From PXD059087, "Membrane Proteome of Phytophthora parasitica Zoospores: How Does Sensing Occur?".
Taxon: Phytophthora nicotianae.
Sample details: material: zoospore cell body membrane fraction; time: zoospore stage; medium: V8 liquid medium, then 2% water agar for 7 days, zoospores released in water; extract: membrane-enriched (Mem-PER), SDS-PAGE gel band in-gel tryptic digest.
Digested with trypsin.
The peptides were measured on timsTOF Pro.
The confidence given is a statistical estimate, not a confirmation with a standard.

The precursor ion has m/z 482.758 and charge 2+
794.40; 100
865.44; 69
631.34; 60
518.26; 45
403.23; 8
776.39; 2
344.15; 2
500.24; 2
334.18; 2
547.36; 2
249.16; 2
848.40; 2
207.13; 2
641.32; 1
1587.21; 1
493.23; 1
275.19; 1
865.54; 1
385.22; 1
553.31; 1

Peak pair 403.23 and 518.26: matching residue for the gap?
Peak-to-peak difference 115.03; matches aspartate (D), residue mass 115.03.

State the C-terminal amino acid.
The residue is arginine (R).

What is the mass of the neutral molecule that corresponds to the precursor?
Subtract 1.00728 from the m/z and multiply the result by 2: 963.501 Da.

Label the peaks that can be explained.
b3 334.18, DEV internal 344.15, y3-H2O 385.22, y3 403.23, y4-H2O 500.24, y4 518.26, y5 631.34, y6-H2O 776.39, y6 794.40, y7-NH3 848.40, y7 865.44

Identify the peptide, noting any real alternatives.
1. VAYIDEVR	0.99

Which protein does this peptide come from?
1,3-beta-glucan synthase (L914_15783, W2MQK8), residues 1841 to 1848; the same sequence is also encoded elsewhere (other genes: 2).